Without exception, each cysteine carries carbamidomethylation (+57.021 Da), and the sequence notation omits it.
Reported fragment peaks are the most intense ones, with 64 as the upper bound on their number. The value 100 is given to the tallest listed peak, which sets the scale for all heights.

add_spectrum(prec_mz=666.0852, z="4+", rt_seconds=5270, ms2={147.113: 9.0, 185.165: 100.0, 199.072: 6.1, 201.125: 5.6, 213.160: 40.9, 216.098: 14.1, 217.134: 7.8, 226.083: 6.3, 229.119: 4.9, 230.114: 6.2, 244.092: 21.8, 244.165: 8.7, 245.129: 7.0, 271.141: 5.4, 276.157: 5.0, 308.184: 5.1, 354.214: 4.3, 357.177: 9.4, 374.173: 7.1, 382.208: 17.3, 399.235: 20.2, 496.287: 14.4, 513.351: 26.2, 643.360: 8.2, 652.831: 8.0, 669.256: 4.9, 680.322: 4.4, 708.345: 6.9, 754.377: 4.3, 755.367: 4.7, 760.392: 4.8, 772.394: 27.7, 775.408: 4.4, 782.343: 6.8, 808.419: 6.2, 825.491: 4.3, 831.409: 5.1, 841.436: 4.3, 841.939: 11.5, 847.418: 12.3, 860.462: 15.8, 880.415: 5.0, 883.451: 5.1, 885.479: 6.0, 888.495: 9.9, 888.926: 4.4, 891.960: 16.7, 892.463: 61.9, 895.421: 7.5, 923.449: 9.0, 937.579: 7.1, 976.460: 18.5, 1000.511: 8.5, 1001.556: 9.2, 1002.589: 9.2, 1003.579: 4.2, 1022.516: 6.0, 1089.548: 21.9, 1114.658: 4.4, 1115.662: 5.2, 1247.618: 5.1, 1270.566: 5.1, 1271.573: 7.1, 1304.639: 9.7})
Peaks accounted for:
147.113 → y1
276.157 → y2
680.322 → y5
808.419 → y6
923.449 → y7
1022.516 → y8
1247.618 → y10
1304.639 → y11
652.831 → y11(2+)
831.409 → y14(2+)
888.926 → y15(2+)
399.235 → b4
496.287 → b5
643.360 → b6
772.394 → b7
885.479 → b8
1000.511 → b9
708.345 → y12-NH3(2+)
880.415 → y15-NH3(2+)
382.208 → b4-NH3
754.377 → b7-H2O
755.367 → b7-NH3
271.141 → VGN internal
374.173 → PFE internal
Proposed sequence: KVGNPFELDTQQGPQVDKEQFEK
Chance of being right: 99%
Other candidates: nothing close
Modifications: none; Precursor mass error: +1.3 ppm; Explained intensity: 28%; Backbone bonds with an ion: 14 of 22; Source protein: Aldehyde dehydrogenase X, mitochondrial (Aldh1b1, Q66HF8); Protein positions: 349-371; Precursor neutral mass: 2660.312 Da

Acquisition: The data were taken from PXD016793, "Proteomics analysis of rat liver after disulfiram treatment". Organism of origin: Rattus norvegicus. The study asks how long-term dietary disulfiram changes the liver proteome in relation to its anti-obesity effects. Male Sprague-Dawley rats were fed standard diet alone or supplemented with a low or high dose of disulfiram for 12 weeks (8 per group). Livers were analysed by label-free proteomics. The sample: strain: Sprague-Dawley; material: liver; treatment: disulfiram; dose: 100 mg/kg body weight; medium: standard diet; time: 12 weeks. Cleaved with trypsin. Note that the data were acquired on Q Exactive with HCD fragmentation.